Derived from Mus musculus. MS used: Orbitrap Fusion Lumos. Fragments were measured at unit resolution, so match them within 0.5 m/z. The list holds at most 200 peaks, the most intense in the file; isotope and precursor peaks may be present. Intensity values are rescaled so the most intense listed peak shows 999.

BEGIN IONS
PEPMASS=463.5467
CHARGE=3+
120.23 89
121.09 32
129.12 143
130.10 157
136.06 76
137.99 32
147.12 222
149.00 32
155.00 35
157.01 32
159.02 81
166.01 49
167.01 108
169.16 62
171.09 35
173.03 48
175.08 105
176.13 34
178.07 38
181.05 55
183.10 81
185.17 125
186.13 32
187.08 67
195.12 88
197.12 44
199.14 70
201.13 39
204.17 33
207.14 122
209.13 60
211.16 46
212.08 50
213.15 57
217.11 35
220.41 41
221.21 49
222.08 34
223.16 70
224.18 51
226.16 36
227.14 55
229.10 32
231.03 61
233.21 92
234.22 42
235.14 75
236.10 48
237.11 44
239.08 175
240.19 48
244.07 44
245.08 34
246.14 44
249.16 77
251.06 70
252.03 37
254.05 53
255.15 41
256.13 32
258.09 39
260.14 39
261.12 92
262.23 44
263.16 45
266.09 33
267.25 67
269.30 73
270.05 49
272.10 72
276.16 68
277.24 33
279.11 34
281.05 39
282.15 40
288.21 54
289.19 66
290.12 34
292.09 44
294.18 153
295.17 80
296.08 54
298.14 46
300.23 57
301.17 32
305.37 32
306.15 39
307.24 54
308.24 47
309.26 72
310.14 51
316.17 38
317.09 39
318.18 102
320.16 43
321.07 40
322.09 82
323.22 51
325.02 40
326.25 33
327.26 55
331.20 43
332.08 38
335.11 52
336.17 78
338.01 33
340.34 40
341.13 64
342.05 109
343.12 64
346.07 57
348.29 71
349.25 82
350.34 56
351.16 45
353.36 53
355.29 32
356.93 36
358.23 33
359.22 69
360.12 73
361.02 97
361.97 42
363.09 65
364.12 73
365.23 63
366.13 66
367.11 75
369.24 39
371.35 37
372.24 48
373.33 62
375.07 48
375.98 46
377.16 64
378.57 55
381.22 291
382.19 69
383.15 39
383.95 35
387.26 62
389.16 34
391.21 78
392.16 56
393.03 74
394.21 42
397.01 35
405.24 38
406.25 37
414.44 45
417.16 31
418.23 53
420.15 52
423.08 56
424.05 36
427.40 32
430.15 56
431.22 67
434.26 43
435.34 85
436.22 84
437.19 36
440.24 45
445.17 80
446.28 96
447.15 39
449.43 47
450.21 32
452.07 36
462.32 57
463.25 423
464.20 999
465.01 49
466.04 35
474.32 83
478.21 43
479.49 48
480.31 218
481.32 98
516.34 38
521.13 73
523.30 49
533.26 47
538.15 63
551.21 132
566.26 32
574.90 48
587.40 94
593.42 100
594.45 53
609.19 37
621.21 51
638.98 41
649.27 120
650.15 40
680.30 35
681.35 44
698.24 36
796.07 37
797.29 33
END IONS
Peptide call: THS[Phospho]DQFLVSFK
Conf.: 85%
Next best: T[Phospho]HSDQFLVSFK, probability 15%
Calculated monoisotopic mass: 1387.6173 Da
Precursor error: +0.7 ppm
Backbone bonds with an ion: 8 of 10
Species: Mus musculus
Annotated peaks, taking the likeliest candidate:
| m/z | ion |
|---|---|
| 129.12 | y1-H2O |
| 147.12 | y1 |
| 239.08 | b2 |
| 261.12 | b4^2+ |
| 294.18 | y2 |
| 381.22 | y3 |
| 382.19 | y3 isotope |
| 480.31 | y4 |
| 521.13 | b4 |
| 551.21 | b5-H3PO4 |
| 593.42 | y5 |
| 649.27 | b5 |
| 650.15 | b5 isotope |